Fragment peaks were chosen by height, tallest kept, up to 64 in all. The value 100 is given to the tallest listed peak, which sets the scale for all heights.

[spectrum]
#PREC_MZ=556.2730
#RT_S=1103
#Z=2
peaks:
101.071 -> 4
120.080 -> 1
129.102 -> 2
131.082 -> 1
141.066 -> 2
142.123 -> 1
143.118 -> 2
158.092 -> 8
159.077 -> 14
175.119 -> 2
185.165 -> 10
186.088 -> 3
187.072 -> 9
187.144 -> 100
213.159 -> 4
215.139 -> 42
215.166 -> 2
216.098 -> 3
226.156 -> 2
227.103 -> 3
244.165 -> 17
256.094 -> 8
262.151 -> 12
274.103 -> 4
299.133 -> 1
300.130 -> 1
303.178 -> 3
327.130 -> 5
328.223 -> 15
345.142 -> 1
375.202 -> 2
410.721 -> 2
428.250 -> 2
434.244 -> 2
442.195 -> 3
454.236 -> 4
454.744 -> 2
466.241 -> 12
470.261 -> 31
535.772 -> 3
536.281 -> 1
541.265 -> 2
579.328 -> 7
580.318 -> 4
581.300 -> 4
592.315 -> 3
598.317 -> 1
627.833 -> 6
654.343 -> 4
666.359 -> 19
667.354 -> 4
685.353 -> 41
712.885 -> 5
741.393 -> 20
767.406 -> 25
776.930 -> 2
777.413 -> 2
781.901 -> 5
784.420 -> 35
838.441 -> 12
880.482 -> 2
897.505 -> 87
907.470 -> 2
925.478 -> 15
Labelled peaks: 158.092 -> y1-NH3, 159.077 -> a2, 175.119 -> y1, 187.072 -> b2, 256.094 -> b3-H2O, 274.103 -> b3, 303.178 -> y3, 327.130 -> b4-H2O, 345.142 -> b4, 375.202 -> y7-H2O^2, 410.721 -> y8-H2O^2, 454.236 -> y9-H2O^2, 466.241 -> y4, 579.328 -> y5, 666.359 -> y6, 767.406 -> y7, 838.441 -> y8, 907.470 -> y9-H2O, 925.478 -> y9
Peptide: DASATSLYGAR, very high
Calculated mass: 1110.5306 Da
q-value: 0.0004
Source protein: TonB-dependent receptor plug (Celly_0667, F0RBA0)
Species: Cellulophaga lytica
Observed mass: 1110.531 Da
Probable co-eluting peptide: TILVSQPEPK (2+, m/z 556.32): 215.139 -> b2, 244.165 -> y2, 328.223 -> b3, 470.261 -> y4, 598.317 -> y5, 685.353 -> y6, 784.420 -> y7, 897.505 -> y8

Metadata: Organisms in this study: Cellulophaga lytica and Pseudosulfitobacter pseudonitzschiae. The sample: material: cells from agar colonies; medium: RMAR agar (1.2% agar). Cleaved with trypsin. Fragmentation by HCD; spectra measured on Orbitrap Exploris 480.